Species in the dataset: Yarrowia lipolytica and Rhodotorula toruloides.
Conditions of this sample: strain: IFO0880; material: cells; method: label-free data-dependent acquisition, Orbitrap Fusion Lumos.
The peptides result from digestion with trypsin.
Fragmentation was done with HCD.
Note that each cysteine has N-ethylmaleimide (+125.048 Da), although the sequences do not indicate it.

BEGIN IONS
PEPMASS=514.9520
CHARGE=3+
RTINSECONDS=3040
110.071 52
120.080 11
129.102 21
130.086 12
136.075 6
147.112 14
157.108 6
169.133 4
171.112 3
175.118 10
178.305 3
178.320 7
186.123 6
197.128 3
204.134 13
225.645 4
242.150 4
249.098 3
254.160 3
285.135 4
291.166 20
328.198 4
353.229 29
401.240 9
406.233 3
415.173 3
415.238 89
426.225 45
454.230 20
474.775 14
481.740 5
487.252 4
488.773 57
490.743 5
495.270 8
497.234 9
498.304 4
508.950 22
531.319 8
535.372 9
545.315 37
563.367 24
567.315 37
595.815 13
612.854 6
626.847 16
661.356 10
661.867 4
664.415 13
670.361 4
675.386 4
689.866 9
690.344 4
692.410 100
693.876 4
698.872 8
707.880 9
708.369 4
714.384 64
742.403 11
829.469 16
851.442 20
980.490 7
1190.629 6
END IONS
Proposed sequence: RPVPLEHFLYSGK
Confidence in the match: almost certain, 99%
PTMs: none
Molecular formula: C73H111N19O18
Error: -0.8 ppm
Share of listed intensity explained: 86%
Backbone bonds with an ion: 12 of 12
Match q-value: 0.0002
Fragment annotation: immonium H 110.071 | immonium F 120.080 | y1-H2O 129.102 | y1-NH3 130.086 | immonium Y 136.075 | y1 147.112 | internal-PV-CO 169.133 | y2-H2O 186.123 | internal-PV 197.128 | y2 204.134 | b4++ 225.645 | b2 254.160 | internal-HF 285.135 | y3 291.166 | b3 353.229 | b7-H2O++ 406.233 | b7++ 415.238 | y7++ 426.225 | y4 454.230 | y8-H2O++ 481.740 | b8++ 488.773 | y8++ 490.743 | p-H2O+++ 508.950 | a5 535.372 | b9++ 545.315 | b5 563.367 | y5 567.315 | y10++ 595.815 | b10++ 626.847 | b11-H2O++ 661.356 | a6 664.415 | b11++ 670.361 | b6-NH3 675.386 | b12-H2O++ 689.866 | b6 692.410 | y12++ 693.876 | b12++ 698.872 | y6 714.384 | b7 829.469 | y7 851.442 | y8 980.490 | y10 1190.629